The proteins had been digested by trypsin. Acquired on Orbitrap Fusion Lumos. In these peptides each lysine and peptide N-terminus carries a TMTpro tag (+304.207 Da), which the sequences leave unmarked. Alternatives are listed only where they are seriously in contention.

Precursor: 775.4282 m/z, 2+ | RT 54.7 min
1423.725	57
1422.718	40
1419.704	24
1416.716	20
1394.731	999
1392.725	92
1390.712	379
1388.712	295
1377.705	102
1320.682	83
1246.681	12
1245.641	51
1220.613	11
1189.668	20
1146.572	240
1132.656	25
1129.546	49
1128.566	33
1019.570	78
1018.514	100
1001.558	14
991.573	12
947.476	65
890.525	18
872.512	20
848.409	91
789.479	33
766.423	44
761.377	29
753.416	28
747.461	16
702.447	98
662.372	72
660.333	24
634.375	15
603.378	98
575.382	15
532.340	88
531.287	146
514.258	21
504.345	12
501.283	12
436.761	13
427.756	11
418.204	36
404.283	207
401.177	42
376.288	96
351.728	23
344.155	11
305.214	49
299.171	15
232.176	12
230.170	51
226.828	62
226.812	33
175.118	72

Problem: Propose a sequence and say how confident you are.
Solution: VQAVSTELGGER
Posterior probability: 99%

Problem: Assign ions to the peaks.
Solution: y1 at 175.118, int QAV at 299.171, cleaved tag at 305.214, y3-NH3 at 344.155, a1 at 376.288, y4-NH3 at 401.177, b1 at 404.283, y4 at 418.204, a2 at 504.345, y5-NH3 at 514.258, y5 at 531.287, b2 at 532.340, a3 at 575.382, b3 at 603.378, y6 at 660.333, b4 at 702.447, y7 at 761.377, parent-H2O^2 at 766.423, b5 at 789.479, y8 at 848.409, b6-H2O at 872.512, b6 at 890.525, y9 at 947.476, a7 at 991.573, b7-H2O at 1001.558, y10 at 1018.514, b7 at 1019.570, y11-H2O at 1128.566, y11-NH3 at 1129.546, b8 at 1132.656, y11 at 1146.572, b9 at 1189.668, b10 at 1246.681